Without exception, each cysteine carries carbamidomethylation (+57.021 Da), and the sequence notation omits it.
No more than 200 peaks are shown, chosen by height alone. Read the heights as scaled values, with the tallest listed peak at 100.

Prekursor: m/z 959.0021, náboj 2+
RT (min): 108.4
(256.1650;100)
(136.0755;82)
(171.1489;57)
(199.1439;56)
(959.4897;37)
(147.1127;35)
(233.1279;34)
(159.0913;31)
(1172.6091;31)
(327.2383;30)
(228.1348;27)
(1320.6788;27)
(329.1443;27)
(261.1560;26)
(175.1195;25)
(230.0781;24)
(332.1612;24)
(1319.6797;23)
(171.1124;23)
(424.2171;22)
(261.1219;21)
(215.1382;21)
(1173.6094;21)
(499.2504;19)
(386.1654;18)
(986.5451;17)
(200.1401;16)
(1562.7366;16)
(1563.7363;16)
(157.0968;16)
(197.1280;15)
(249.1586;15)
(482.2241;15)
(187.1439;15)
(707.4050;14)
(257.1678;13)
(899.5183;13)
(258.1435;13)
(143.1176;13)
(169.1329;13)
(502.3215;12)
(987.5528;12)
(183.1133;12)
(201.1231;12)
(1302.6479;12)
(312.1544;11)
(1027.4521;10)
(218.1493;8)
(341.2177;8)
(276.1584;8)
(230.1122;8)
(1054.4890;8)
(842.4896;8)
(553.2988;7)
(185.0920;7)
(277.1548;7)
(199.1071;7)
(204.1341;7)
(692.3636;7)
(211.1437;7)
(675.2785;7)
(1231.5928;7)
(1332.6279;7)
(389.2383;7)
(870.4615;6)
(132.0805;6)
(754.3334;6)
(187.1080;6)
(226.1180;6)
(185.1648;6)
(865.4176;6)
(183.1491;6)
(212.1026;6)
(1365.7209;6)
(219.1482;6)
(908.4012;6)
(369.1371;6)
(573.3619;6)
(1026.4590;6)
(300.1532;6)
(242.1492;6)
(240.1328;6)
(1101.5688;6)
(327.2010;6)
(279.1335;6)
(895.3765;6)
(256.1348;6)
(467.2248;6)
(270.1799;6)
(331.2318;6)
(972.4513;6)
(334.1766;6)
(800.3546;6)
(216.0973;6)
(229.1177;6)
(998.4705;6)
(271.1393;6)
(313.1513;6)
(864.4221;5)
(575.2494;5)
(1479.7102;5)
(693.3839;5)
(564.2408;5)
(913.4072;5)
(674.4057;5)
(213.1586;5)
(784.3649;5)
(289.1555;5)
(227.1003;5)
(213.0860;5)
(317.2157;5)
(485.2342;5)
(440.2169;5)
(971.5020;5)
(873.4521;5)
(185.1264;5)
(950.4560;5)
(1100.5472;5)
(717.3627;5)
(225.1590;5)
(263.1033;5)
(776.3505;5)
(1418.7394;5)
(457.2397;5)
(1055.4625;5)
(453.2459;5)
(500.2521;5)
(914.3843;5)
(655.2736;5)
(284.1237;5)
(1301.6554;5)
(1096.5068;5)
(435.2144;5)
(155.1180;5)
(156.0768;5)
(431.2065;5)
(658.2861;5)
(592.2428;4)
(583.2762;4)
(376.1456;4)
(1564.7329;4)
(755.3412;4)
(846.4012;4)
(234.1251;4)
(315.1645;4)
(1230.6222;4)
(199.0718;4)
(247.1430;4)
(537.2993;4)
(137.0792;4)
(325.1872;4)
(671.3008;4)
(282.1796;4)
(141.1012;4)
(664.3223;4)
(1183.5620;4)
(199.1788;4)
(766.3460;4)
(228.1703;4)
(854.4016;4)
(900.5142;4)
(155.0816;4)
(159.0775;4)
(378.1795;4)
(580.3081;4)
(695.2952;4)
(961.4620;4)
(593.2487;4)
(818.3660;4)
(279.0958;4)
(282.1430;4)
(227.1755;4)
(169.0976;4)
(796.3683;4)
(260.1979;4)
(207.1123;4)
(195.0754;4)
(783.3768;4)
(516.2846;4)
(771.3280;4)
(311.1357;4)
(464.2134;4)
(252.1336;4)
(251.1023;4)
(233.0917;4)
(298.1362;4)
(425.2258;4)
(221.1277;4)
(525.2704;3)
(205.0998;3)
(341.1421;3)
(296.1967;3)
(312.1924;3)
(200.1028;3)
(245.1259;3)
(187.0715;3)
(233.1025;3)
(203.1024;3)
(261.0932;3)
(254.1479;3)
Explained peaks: 147.1127 -> y(1), 276.1584 -> y(2), 389.2383 -> y(3), 502.3215 -> y(4), 573.3619 -> y(5), 674.4057 -> y(6), 842.4896 -> y(8), 899.5183 -> y(9), 986.5451 -> y(10), 1172.6091 -> y(12), 1319.6797 -> y(13), 1418.7394 -> y(14), 171.1124 -> b(2), 270.1799 -> b(3), 499.2504 -> b(5), 258.1435 -> y(2)-H2O, 1301.6554 -> y(13)-H2O, 1302.6479 -> y(13)-NH3, 482.2241 -> b(5)-NH3, 580.3081 -> b(6)-H2O, 143.1176 -> a(2), 500.2521 -> b(5) isotope, 900.5142 -> y(9) isotope, 987.5528 -> y(10) isotope, 1173.6094 -> y(12) isotope, 1320.6788 -> y(13) isotope
Rank 1: IGVNDVFGESGPATALLEK (0.99)
Mods: none | Molecular formula: C85H137N21O29 | Precursor error: +0.3 ppm | Bond coverage: 14 of 18 | Precursor neutral mass: 1915.990 Da | Residues whose order the peaks leave open: I1-G2, N4-D5, G8-E9, P12-A13

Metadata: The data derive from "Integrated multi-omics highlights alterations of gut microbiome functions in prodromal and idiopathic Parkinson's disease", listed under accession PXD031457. Sample conditions: organism: human gut metagenome; material: feces. The protein sample was treated with trypsin for digestion. For these measurements the instrument was Q Exactive HF.